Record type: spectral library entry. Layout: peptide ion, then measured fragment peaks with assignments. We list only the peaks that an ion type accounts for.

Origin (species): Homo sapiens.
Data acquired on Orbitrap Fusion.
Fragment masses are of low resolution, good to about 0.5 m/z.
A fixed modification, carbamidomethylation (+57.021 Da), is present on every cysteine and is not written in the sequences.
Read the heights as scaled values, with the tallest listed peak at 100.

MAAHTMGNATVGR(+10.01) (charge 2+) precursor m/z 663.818
167.07 5 y1-H2O
175.05 13 a2
185.15 10 y1
203.06 13 b2
224.13 5 y2-H2O
242.18 7 y2
256.16 5 b3-H2O
274.16 5 b3
341.23 4 y3
383.24 21 a4
411.19 13 b4
442.33 5 y4
484.34 5 a5
494.20 5 b5-H2O
512.25 9 b5
518.45 49 y10-H2O^2+
527.23 25 y10^2+
553.94 18 y11-H2O^2+
562.89 11 y11^2+ or b12-H2O^2+
598.47 6 y12^2+
627.41 8 y6
654.99 40 prec-H2O^2+
684.43 32 y7
685.42 9 y7 isotope
814.36 5 b8
815.42 58 y8
816.44 19 y8 isotope
898.50 13 y9-H2O
916.46 100 y9
917.47 36 y9 isotope
1035.56 6 y10-H2O
1053.52 16 y10
1054.49 6 y10 isotope
Probability correct: 99%

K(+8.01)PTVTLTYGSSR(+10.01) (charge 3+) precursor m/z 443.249
136.10 100 Y immonium
167.06 10 y1-H2O
185.13 26 y1
234.08 13 b2
254.12 13 y2-H2O
255.15 21 y2-NH3
272.12 18 y2
317.17 7 b3-H2O
335.17 12 b3
359.16 17 y3
398.23 21 y4-H2O
416.18 98 y4
434.29 11 b4
517.28 15 b5-H2O
535.29 20 b5
561.22 10 y5-H2O
579.28 57 y5
580.26 11 y5 isotope
630.39 7 b6-H2O
648.39 17 b6
680.26 19 y6
731.38 10 b7-H2O
749.42 7 b7
876.38 7 y8-H2O
Probability correct: 99%

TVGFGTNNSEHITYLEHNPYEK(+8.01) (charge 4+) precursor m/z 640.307
173.13 100 a2
201.14 17 b2
240.10 4 b3-H2O
258.12 5 b3
266.18 5 y2-H2O
284.15 4 y2
447.33 3 y3
519.36 4 y8^2+
544.27 20 y4
658.29 10 y5
795.39 11 y6
796.38 6 y6 isotope
924.43 12 y7
925.44 5 y7 isotope
941.68 5 y15^2+
998.66 6 y16^2+
1037.51 7 y8
1038.47 3 y8 isotope
1049.08 4 y17^2+
1077.69 12 y18^2+
1200.55 5 y9
1201.49 3 y9 isotope
1301.56 10 y10
1302.54 7 y10 isotope
1414.68 4 y11
Probability correct: 99%